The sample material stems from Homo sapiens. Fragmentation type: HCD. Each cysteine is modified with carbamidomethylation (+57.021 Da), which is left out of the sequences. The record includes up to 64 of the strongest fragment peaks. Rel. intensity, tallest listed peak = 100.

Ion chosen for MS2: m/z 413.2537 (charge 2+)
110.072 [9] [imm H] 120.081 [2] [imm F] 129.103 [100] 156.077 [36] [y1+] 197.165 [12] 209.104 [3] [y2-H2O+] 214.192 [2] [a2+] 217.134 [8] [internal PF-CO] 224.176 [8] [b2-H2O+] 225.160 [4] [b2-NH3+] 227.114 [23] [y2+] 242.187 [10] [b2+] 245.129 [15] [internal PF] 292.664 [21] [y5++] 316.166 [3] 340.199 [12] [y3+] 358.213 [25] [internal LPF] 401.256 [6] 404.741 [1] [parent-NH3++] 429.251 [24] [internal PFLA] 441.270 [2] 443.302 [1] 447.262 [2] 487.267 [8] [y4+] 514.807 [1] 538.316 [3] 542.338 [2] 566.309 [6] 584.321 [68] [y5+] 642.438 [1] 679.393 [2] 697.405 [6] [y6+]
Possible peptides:
  KLPFLAH | 99%
Modifications: none; Chemical formula: C41H64N10O8; Mass error: +2.4 ppm; Explained intensity: 67%; Bond coverage: 6 of 6